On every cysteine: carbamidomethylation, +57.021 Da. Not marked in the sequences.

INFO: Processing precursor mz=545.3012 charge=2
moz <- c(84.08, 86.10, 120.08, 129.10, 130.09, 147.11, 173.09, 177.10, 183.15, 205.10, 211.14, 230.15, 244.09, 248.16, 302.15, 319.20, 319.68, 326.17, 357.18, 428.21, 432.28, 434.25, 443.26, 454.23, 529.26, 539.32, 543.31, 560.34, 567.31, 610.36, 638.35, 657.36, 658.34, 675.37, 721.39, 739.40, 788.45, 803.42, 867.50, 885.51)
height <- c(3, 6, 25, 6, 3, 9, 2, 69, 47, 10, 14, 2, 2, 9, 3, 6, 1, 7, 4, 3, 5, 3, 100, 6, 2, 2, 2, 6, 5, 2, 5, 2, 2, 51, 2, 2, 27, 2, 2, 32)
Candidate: GFPIDQLATK
Probability: 99%
Modified residues: none
Molecular formula: C50H80N12O15
Calculated mass: 1088.5866 Da
Precursor mass error: +1.1 ppm
Matched intensity: 97%
Bond coverage: 8 of 9
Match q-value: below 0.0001
Organism: Photorhabdus laumondii
Stretches of unproven order: G1-F2
Identified fragments: 443.26 [y8++], 177.10 [a2], 675.37 [y6], 183.15 [int(PI-CO)], 885.51 [y8], 788.45 [y7], 120.08 [imm F], 211.14 [int(PI)], 205.10 [b2], 248.16 [y2], 147.11 [y1], 326.17 [int(PID)], 86.10 [imm L/I], 560.34 [y5], 454.23 [int(PIDQ)], 319.20 [y3], 129.10 [y1-H2O], 567.31 [int(PIDQL)], 432.28 [y4], 638.35 [int(PIDQLA)], 357.18 [int(IDQ)], 434.25 [y8-H2O++], 428.21 [int(DQLA)], 130.09 [y1-NH3], 84.08 [imm K-NH3], 302.15 [b3], 543.31 [y5-NH3], 657.36 [y6-H2O], 244.09 [int(DQ)], 867.50 [y8-H2O], 230.15 [y2-H2O], 173.09 [int(AT)]

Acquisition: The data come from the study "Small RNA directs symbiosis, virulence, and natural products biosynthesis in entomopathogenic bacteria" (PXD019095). The sample material stems from Photorhabdus laumondii. The digesting enzyme was trypsin. The instrument used was Q Exactive.